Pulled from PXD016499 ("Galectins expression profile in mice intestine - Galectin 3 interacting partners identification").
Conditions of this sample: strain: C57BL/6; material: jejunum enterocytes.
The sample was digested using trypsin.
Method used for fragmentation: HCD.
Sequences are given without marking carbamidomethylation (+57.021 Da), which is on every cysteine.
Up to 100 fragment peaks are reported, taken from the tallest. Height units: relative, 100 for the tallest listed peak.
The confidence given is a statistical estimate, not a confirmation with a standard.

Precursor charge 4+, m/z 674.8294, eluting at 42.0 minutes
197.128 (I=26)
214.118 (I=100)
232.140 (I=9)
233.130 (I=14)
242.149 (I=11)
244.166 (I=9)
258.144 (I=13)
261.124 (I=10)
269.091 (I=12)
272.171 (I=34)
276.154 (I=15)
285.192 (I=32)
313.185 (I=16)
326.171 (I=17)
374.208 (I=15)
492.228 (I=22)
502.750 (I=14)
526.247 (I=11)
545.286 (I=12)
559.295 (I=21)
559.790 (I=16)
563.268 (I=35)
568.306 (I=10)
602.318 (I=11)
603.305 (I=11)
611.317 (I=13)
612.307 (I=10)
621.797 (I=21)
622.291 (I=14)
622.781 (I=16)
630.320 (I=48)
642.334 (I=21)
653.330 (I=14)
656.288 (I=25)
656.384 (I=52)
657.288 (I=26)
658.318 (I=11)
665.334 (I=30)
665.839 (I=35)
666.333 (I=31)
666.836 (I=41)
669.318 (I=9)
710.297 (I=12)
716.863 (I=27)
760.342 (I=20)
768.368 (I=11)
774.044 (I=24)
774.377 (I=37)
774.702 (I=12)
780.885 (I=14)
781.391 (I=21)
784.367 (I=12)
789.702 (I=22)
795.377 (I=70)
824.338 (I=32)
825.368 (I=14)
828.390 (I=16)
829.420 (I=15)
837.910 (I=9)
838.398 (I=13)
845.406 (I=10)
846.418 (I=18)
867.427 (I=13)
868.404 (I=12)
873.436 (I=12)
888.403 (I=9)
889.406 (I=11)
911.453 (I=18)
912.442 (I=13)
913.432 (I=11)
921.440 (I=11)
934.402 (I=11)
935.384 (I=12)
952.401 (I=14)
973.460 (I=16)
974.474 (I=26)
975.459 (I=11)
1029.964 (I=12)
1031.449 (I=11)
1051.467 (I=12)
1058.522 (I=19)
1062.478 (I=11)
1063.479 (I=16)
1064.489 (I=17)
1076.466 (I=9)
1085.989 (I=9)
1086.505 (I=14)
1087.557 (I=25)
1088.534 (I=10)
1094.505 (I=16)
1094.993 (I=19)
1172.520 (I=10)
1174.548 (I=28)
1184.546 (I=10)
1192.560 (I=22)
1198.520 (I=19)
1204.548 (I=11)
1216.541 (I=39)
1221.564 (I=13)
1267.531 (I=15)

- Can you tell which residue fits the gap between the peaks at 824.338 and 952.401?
  A residue mass of 128.059, that of glutamine (Q), matches the observed gap of 128.063.

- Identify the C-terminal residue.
  Lysine, K.

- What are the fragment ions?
  y2 at 276.154 | y4 at 492.228 | y5 at 563.268 | y6 at 710.297 | y7 at 824.338 | y8 at 952.401 | y9 at 1051.467 | y9++ at 526.247 | y11 at 1267.531 | y17++ at 1029.964 | y18++ at 1094.505 | y20++ at 1192.560 | y20+++ at 795.377 | y21+++ at 828.390 | b3 at 214.118 | b4 at 313.185 | y2-H2O at 258.144 | y7-CH4SO at 760.342 | y8-CH4SO at 888.403 | y8-H2O at 934.402 | y8-NH3 at 935.384 | y18-NH3++ at 1085.989 | b19-H2O++ at 1058.522 | a4 at 285.192 | int. AAV at 242.149 | int. PVE at 326.171

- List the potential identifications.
  AAAVPVEFKEHHLSEVQNM(ox)ASEEK
Confidence in the match: confident
Also possible: none

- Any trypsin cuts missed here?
  Count: 1. Location: after K9.